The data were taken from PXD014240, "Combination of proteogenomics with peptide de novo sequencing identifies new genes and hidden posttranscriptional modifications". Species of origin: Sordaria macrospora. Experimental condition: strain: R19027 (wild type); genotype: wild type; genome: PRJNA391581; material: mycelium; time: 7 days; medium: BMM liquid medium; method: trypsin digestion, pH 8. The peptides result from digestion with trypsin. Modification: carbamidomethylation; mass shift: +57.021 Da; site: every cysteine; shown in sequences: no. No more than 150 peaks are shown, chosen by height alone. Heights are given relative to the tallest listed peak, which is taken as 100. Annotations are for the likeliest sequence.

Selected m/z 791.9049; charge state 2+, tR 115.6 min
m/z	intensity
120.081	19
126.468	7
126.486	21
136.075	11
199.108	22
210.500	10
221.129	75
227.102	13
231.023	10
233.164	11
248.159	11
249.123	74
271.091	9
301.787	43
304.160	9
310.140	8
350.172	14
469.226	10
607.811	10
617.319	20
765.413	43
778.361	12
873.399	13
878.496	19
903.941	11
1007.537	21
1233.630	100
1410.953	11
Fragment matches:
248.16,y2 +TK
765.41,y7
878.50,y8 +I
1007.54,y9 +E
1233.63,y11 +PE
617.32,y11++
249.12,b2 +TF
350.17,b3 +T
221.13,a2
199.11,TP internal
227.10,PE internal
469.23,PEEI internal
120.08,imm(F)
Candidate: TFTPEEISSMVLTK, probability 0.90
PTMs: none
Formula: C70H115N15O24S
Explained intensity: 69%
Bonds covered: 6 of 13
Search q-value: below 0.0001
Taxon: Sordaria macrospora
Precursor neutral mass: 1581.795 Da